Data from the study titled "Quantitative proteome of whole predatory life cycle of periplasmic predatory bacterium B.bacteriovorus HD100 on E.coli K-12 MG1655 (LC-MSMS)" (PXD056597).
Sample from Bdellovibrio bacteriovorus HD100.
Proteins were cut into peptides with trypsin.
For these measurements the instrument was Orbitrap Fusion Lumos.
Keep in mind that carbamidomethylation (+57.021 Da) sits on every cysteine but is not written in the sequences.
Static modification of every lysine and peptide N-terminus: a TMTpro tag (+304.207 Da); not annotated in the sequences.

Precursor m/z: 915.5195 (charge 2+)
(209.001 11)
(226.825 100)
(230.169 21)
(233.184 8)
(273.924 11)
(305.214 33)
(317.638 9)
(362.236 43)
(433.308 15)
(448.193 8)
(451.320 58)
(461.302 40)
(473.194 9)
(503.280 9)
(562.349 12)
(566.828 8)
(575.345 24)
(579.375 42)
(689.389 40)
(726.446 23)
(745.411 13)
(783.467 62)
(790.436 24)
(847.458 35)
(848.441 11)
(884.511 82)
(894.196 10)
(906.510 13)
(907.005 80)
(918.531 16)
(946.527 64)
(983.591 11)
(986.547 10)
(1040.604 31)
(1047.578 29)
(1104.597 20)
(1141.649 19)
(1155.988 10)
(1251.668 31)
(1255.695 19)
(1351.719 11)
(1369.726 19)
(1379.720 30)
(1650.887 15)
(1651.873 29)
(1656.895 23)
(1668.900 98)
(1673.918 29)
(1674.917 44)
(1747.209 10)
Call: GVNNTGVTGFQK
Reliability: 99%
Lower-ranked matches: nothing close
Modifications: only the fixed ones; Elemental formula: C68[13C]14H134N18[15N]4O24; Calculated monoisotopic mass: 1829.0292 Da; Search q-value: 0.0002; From protein: TonB-dependent receptor (Bd1572, Q6MMQ4); Location: 93-104; Precursor neutral mass: 1829.024 Da; Order not shown by the fragments: none
Peaks accounted for: {"451.320": "y1", "579.375": "y2", "726.446": "y3", "783.467": "y4", "884.511": "y5", "983.591": "y6", "1040.604": "y7", "1141.649": "y8", "1255.695": "y9", "1369.726": "y10", "362.236": "b1", "461.302": "b2", "575.345": "b3", "689.389": "b4", "790.436": "b5", "847.458": "b6", "946.527": "b7", "1047.578": "b8", "1104.597": "b9", "1251.668": "b10", "1379.720": "b11", "562.349": "y2-NH3", "1351.719": "y10-H2O", "433.308": "a2", "918.531": "a7", "906.510": "prec-H2O^2", "907.005": "prec-NH3^2", "305.214": "whole tag"}